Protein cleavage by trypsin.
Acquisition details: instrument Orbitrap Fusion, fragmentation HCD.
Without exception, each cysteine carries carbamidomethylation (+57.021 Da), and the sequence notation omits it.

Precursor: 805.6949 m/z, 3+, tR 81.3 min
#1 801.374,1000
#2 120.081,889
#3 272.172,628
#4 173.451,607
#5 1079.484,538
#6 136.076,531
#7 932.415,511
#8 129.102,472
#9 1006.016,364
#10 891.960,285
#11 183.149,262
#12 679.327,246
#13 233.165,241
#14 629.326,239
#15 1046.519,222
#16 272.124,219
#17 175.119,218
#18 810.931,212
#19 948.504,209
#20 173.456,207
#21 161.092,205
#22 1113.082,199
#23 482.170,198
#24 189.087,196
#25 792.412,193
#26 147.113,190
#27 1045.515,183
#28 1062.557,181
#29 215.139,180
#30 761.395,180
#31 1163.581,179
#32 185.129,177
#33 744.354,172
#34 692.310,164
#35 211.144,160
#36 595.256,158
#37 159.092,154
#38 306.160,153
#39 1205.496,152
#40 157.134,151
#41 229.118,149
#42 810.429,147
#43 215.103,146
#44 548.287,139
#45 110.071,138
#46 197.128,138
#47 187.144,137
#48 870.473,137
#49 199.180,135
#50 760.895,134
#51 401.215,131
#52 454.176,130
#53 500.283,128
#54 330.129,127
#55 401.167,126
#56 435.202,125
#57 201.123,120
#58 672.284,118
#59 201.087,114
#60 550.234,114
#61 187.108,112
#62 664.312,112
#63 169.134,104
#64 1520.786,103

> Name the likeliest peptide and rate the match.
#1 VDDAEAASDTFTLFMGDEVEPR - 99%

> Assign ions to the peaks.
y1 = 175.119, y2 = 272.172, y3 = 401.215, y4 = 500.283, y5 = 629.326, y6 = 744.354, y7 = 801.374, y8 = 932.415, y9 = 1079.484, b2 = 215.103, b3 = 330.129, b4 = 401.167, b7 = 672.284, y5-18^2 = 306.160, b12-18 = 1205.496, a2 = 187.108, internal AEA = 272.124, immonium F = 120.081
Another precursor seems to contribute: TSTLDLYVAGTKEELLMIEMR, 3+, precursor 805.09. Ions: b2 = 189.087, y3 = 435.202, y4 = 548.287, y5 = 679.327, y6 = 792.412, y9 = 1163.581, y13 = 1520.786